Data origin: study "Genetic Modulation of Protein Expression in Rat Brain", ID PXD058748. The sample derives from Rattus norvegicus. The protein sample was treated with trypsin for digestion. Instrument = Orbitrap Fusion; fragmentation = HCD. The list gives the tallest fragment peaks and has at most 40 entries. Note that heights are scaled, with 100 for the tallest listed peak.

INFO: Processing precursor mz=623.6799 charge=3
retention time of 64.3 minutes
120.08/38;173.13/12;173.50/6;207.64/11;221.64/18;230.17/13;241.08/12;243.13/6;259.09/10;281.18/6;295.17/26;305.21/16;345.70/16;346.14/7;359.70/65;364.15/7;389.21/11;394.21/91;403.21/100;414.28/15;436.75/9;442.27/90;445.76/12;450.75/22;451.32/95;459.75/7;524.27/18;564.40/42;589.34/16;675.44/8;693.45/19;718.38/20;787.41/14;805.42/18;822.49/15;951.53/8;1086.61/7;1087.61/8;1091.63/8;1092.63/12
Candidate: (tmtpro)-HFESLEEELK(tmtpro)
Certainty: very strong, 99%
PTMs: a TMTpro tag on the N-terminus and a TMTpro tag on K10 | Precursor mass error: +0.1 ppm | Bonds covered: 9 of 9 | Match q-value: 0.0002 | Protein: Leucine zipper protein 1 (Luzp1, Q9ESV1) | Protein positions: 305-314 | Observed mass: 1868.018 Da
Fragment assignments: 451.32 y1, 564.40 y2, 693.45 y3, 822.49 y4, 951.53 y5, 442.27 b1, 221.64 b1^2, 589.34 b2, 295.17 b2^2, 718.38 b3, 359.70 b3^2, 805.42 b4, 403.21 b4^2, 459.75 b5^2, 524.27 b6^2, 675.44 y3-H2O, 787.41 b4-H2O, 394.21 b4-H2O^2, 450.75 b5-H2O^2, 414.28 a1, 241.08 internal EE-H2O, 243.13 internal LE, 259.09 internal EE, 346.14 internal FES-H2O, 364.15 internal FES, 120.08 imm. F, 305.21 whole tag